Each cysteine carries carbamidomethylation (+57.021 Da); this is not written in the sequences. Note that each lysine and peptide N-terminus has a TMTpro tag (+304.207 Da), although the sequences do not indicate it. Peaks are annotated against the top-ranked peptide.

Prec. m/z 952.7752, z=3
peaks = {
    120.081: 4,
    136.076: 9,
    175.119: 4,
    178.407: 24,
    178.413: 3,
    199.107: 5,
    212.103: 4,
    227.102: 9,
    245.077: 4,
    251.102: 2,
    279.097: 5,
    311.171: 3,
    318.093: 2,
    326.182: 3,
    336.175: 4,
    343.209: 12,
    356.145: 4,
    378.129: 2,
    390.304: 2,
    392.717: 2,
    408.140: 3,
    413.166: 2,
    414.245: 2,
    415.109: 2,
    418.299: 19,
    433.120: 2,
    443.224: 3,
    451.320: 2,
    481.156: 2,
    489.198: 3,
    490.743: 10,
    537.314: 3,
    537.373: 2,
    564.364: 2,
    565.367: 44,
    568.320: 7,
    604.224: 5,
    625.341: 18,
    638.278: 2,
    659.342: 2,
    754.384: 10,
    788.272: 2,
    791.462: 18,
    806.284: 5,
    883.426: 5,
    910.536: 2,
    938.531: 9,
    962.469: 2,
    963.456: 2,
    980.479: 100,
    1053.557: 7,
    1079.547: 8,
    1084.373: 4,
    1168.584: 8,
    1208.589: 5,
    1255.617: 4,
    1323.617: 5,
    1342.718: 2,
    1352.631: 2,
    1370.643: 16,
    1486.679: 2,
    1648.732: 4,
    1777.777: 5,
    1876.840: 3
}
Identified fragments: 175.119 y1, 343.209 y3, 414.245 y4, 568.320 y6, 625.341 y7, 754.384 y8, 883.426 y9, 980.479 y10, 490.743 y10++, 1079.547 y11, 1208.589 y12, 1323.617 y13, 1486.679 y14, 418.299 b1, 565.367 b2, 791.462 b4, 938.531 b5, 1053.557 b6, 1168.584 b7, 1255.617 b8, 1370.643 b9, 1648.732 b11, 1777.777 b12, 1876.840 b13, 326.182 y3-NH3, 962.469 y10-H2O, 963.456 y10-NH3, 1352.631 b9-H2O, 390.304 a1, 537.373 a2, 910.536 a5, 199.107 internal PE-CO, 212.103 internal GPG, 227.102 internal PE, 245.077 internal DE, 251.102 internal DY-CO, 279.097 internal DY, 318.093 internal DDS, 356.145 internal PEE, 378.129 internal FDD, 408.140 internal YDE, 413.166 internal PEEG, 433.120 internal DDSD, 481.156 internal DSDY, 489.198 internal PEFD, 604.224 internal PEFDD, 120.081 imm. F, 136.076 imm. Y
Possible peptides:
#1 LFPEFDDSDYDEVPEEGPGAPAR: very high, 99%
Formula: C121[13C]7H183N27[15N]2O45; Intensity explained: 86%; Backbone bonds with an ion: 19 of 22; Source protein: Arf-GAP with Rho-GAP domain, ANK repeat and PH domain-containing protein 1 (ARAP1, Q96P48); Protein positions: 222-244; Protein's organism: Homo sapiens; Measured neutral mass: 2855.304 Da

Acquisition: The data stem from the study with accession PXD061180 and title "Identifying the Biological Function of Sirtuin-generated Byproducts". Origin (species): Homo sapiens. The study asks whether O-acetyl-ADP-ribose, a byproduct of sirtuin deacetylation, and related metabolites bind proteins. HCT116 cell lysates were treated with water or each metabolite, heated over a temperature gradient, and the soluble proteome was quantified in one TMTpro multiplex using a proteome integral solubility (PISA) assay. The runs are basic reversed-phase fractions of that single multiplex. Experimental condition: strain: HCT116; material: cell lysate; extract: soluble fraction after 48-58 °C heat gradient; multiplexed treatments: water control, O-acetyl-ADP-ribose, ADP-ribose, nicotinamide, NAD, AMP (1 mM each). The protein sample was treated with trypsin for digestion. Fragmentation by HCD; spectra measured on Orbitrap Fusion Lumos.